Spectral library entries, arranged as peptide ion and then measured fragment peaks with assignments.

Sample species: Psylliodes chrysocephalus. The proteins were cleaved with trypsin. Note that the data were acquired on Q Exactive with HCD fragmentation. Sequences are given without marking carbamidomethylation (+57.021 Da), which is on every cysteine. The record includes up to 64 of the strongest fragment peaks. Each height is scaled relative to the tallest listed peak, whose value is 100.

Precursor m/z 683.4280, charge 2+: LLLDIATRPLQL
1) 101.0715 / 5 (imm. Q)
2) 102.0555 / 4
3) 110.0718 / 4
4) 120.0809 / 37
5) 129.1023 / 12
6) 130.0865 / 4
7) 136.0759 / 12
8) 147.1126 / 9
9) 175.1191 / 4
10) 183.1129 / 4
11) 183.1493 / 4 (internal PL-CO)
12) 185.1284 / 4 (internal IA)
13) 187.0712 / 5
14) 197.1286 / 5
15) 199.1804 / 99 (a2)
16) 201.1235 / 12 (internal LD-CO)
17) 211.1434 / 5 (internal PL)
18) 215.1386 / 5
19) 227.1753 / 100 (b2)
20) 229.1189 / 14 (internal LD)
21) 233.1647 / 40
22) 242.1499 / 14 (y2-H2O)
23) 243.1331 / 16 (y2-NH3)
24) 260.1605 / 10 (y2)
25) 260.1965 / 5
26) 261.1599 / 14
27) 295.2382 / 4
28) 300.1541 / 10 (internal DIA)
29) 318.1808 / 5
30) 334.1409 / 6
31) 339.2037 / 6 (internal PLQ)
32) 340.2594 / 7 (b3)
33) 341.1815 / 4
34) 342.2023 / 27 (internal LLD)
35) 371.1907 / 5
36) 413.2411 / 5 (internal LDIA)
37) 415.2007 / 4
38) 427.2919 / 6 (a4)
39) 447.2238 / 5
40) 455.2861 / 32 (b4)
41) 460.3123 / 7
42) 470.2983 / 12 (y4)
43) 526.3278 / 6
44) 540.3752 / 5
45) 573.3976 / 4
46) 626.3989 / 10 (y5)
47) 629.3293 / 7
48) 667.3896 / 7
49) 727.4464 / 32 (y6)
50) 736.4617 / 7
51) 744.3580 / 5
52) 780.4662 / 4 (y7-H2O)
53) 781.4641 / 5 (y7-NH3)
54) 798.4830 / 73 (y7)
55) 807.4939 / 10
56) 896.5557 / 14 (b8)
57) 911.5688 / 32 (y8)
58) 920.5902 / 7
59) 1008.5779 / 7 (y9-H2O)
60) 1026.5946 / 54 (y9)
61) 1065.6127 / 4
62) 1106.6547 / 27
63) 1139.6776 / 51 (y10)
64) 1253.7351 / 5
How sure: almost certain, 99%

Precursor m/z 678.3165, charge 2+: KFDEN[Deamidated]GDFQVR
1) 101.1075 / 3 (a1)
2) 102.0556 / 4 (imm. E)
3) 110.0717 / 13
4) 120.0811 / 10 (imm. F)
5) 126.1966 / 3
6) 129.1024 / 100
7) 147.1129 / 14
8) 175.1190 / 32 (y1)
9) 186.0890 / 3
10) 197.1026 / 5
11) 199.1082 / 3
12) 201.1230 / 3
13) 208.0715 / 3
14) 225.0985 / 37
15) 226.1549 / 3
16) 228.1326 / 3 (internal QV)
17) 231.1491 / 11
18) 244.1653 / 18
19) 252.1090 / 4
20) 258.1609 / 5 (b2-H2O)
21) 259.1438 / 3 (b2-NH3)
22) 262.0344 / 3
23) 262.1178 / 3
24) 272.1725 / 4
25) 274.1855 / 5 (y2)
26) 276.1700 / 11 (b2)
27) 288.1163 / 3
28) 305.1136 / 3
29) 327.2036 / 3
30) 351.2020 / 4
31) 352.2015 / 4
32) 373.1845 / 3 (b3-H2O)
33) 388.1603 / 10
34) 391.1971 / 14 (b3)
35) 459.2068 / 3
36) 520.2410 / 9 (b4)
37) 538.2477 / 4
38) 549.3142 / 26 (y4)
39) 585.2601 / 3
40) 614.2874 / 5
41) 617.2618 / 4 (b5-H2O)
42) 634.3171 / 11
43) 635.2700 / 17 (b5)
44) 636.2656 / 4
45) 646.7882 / 11
46) 647.2938 / 13
47) 648.2838 / 3
48) 655.7958 / 34
49) 660.3190 / 5
50) 668.8011 / 10
51) 669.2974 / 17
52) 669.8029 / 25 (prec-NH3²⁺)
53) 721.3626 / 46 (y6)
54) 790.3840 / 3
55) 807.3107 / 9 (b7)
56) 818.3665 / 4
57) 836.3912 / 32 (y7)
58) 892.4496 / 3
59) 896.4703 / 3
60) 965.4385 / 26 (y8)
61) 967.5016 / 4
62) 1080.4590 / 46 (y9)
63) 1130.5693 / 12
64) 1227.5205 / 39 (y10)
How sure: almost certain, 99%